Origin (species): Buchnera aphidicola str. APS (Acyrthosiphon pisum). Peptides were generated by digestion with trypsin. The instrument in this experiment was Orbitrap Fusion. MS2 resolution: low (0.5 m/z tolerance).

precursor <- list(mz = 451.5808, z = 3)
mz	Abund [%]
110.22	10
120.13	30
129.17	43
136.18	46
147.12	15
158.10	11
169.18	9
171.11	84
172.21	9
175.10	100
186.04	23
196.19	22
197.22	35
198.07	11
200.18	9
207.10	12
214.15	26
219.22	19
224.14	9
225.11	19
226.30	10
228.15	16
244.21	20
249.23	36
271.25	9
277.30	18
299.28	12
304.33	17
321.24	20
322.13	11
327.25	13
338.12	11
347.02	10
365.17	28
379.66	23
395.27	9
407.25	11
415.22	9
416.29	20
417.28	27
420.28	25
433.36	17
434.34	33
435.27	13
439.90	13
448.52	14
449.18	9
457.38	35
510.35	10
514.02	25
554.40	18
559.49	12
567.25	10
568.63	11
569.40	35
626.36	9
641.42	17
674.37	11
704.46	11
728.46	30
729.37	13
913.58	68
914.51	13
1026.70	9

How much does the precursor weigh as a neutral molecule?
The calculation (m/z − 1.00728) × 3 returns 1351.721 Da.

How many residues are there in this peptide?
Residue count: 12.

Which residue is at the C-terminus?
Arginine, i.e. R.

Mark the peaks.
y(1): 175.10
y(3): 417.28
y(4): 554.40
y(5): 641.42
y(5)^2: 321.24
y(6): 728.46
y(6)^2: 365.17
y(8): 913.58
y(8)^2: 457.38
y(9): 1026.70
y(9)^2: 514.02
b(3): 327.25
b(5)^2: 249.23
y(1)-17: 158.10
a(2): 171.11
a(3): 299.28
y(2) or b(6)-18^2: 304.33
imm. H: 110.22
y(6) isotope: 729.37
y(8) isotope: 914.51

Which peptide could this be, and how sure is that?
VVQIGQSSHIER
Confidence: 0.99